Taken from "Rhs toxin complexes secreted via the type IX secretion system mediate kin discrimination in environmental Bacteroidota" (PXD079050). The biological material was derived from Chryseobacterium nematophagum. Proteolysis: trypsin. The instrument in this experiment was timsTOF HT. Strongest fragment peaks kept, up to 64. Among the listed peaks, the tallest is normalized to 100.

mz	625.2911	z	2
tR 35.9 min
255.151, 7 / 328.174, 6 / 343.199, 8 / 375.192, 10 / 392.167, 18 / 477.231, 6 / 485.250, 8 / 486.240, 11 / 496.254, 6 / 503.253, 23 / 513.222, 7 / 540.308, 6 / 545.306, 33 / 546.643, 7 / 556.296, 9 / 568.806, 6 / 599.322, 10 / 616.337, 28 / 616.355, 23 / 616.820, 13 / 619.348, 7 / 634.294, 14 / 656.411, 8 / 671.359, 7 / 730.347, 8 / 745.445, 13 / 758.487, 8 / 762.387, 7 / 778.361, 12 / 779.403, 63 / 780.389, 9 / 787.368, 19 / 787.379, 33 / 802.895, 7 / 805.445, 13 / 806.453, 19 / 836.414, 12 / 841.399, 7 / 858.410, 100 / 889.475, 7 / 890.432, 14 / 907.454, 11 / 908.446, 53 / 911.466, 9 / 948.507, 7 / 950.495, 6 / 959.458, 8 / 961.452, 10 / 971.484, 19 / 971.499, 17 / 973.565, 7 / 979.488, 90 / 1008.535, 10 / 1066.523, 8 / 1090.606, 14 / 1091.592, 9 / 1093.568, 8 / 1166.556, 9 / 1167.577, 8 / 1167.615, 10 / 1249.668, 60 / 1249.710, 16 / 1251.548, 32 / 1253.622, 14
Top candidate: M[+15.9949]MIAGFSAYSR
How sure: 0.60
Alternative assignments: MM[+15.9949]IAGFSAYSR, 0.40
Same sequence; the site is what is uncertain.
Taxon: Chryseobacterium nematophagum
Measured neutral mass: 1248.568 Da
Peak identities (first sequence): 392.167: b3, 496.254: y4, 730.347: y6, 787.368: y7, 841.399: y8-NH3, 858.410: y8, 971.499: y9